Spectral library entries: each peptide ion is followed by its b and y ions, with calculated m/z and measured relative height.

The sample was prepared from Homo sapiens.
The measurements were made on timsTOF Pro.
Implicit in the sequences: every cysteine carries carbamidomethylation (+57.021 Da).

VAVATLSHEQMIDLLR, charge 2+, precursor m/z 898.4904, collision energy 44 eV
401.287:474 y3
442.266:610 b5
629.398:372 y5
642.382:847 b7
1017.540:440 y8
1154.599:999 y9

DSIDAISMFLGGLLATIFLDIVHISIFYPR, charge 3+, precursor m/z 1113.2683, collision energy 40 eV
272.172:420 y2
431.177:670 b4
502.214:318 b5
582.303:261 y4
615.298:545 b6
702.330:624 b7
895.504:125 y7
917.517:397 y15^2+
980.439:295 b9
1066.119:999 y18^2+
1093.523:431 b10
1094.630:261 y19^2+
1123.141:363 y20^2+
1150.545:250 b11
1179.683:568 y21^2+
1472.826:295 y12

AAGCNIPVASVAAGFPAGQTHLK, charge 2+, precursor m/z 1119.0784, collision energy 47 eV
474.177:999 b5
498.303:524 y4
587.261:999 b6
626.362:162 y5
683.383:275 y6
754.421:312 y7
783.382:287 b8
851.473:824 y8
854.419:125 b9
941.451:125 b10
1040.519:125 b11
1055.563:861 y10
1111.556:512 b12
1126.600:724 y11
1182.594:687 b13
1197.637:287 y12
1383.738:462 y14
1386.683:162 b15
1554.773:125 b17
1650.896:262 y17

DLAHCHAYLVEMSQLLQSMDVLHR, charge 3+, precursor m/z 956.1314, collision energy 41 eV
312.178:422 y2
425.262:161 y3
437.214:205 b4
484.706:348 b8^2+
493.248:186 y8^2+
524.330:385 y4
541.248:273 b9^2+
549.790:136 y9^2+
590.782:285 b10^2+
597.245:155 b5
606.332:62 y10^2+
639.357:447 y5
655.303:999 b11^2+
670.361:348 y11^2+
713.877:155 y12^2+
720.824:372 b12^2+
734.304:180 b6
764.340:652 b13^2+
770.398:223 y6
779.397:403 y13^2+
805.341:136 b7
828.369:379 b14^2+
843.919:335 y14^2+
857.430:434 y7
884.911:242 b15^2+
941.453:143 b16^2+
968.404:192 b8
985.488:298 y8
1005.482:440 b17^2+
1031.527:74 y17^2+
1048.998:440 b18^2+
1067.045:68 y18^2+
1081.488:136 b9
1098.572:161 y9
1172.032:341 b20^2+
1180.557:254 b10
1211.656:168 y10
1215.590:149 y20^2+

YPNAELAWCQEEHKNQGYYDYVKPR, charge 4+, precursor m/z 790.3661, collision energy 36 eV
261.123:311 b2
272.172:227 y2
331.703:386 y5^2+
375.166:420 b3
400.267:470 y3
446.203:613 b4
470.748:949 y7^2+
499.335:294 y4
575.246:395 b5
662.398:814 y5
688.330:999 b6
701.841:596 y11^2+
759.367:428 b7
777.425:109 y6
834.418:353 y13^2+
898.939:227 y14^2+
940.489:437 y7
945.446:520 b8
963.461:739 y15^2+
1027.490:386 y16^2+
1028.453:294 b17^2+
1103.552:420 y8
1107.505:285 y17^2+
1109.984:294 b18^2+
1160.573:176 y9
1200.545:336 y18^2+
1236.063:84 y19^2+
1249.029:193 b20^2+
1292.605:386 y20^2+
1357.127:386 y21^2+